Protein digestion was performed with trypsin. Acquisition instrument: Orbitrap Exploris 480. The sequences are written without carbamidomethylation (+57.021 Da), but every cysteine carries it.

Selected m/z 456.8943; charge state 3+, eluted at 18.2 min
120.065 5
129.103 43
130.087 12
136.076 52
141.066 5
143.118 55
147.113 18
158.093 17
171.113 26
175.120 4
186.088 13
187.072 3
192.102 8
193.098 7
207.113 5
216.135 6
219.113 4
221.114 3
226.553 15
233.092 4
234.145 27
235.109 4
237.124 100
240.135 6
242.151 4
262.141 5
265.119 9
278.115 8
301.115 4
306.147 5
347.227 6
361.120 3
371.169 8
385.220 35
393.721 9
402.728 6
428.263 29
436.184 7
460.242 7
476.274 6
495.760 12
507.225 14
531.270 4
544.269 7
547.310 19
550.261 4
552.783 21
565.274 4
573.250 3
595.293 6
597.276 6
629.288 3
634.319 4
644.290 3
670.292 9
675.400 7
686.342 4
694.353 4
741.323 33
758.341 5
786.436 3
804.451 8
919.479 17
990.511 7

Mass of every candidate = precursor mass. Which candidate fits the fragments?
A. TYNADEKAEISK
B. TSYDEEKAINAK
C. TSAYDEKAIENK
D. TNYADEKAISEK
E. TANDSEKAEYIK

Option: A; peptide: TYNADEKAEISK.

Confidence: confident
Ion assignments: 147.113 [y1] | 234.145 [y2] | 347.227 [y3] | 476.274 [y4] | 547.310 [y5] | 675.400 [y6] | 804.451 [y7] | 402.728 [y7^2+] | 919.479 [y8] | 460.242 [y8^2+] | 990.511 [y9] | 495.760 [y9^2+] | 552.783 [y10^2+] | 634.319 [y11^2+] | 265.119 [b2] | 129.103 [y1-18] | 130.087 [y1-17] | 216.135 [y2-18] | 786.436 [y7-18] | 393.721 [y7-18^2+] | 544.269 [y10-17^2+] | 237.124 [a2] | 158.093 [NA-28 internal] | 186.088 [NA internal] | 187.072 [AD internal] | 278.115 [YN internal] | 301.115 [NAD internal] | 136.076 [immonium Y]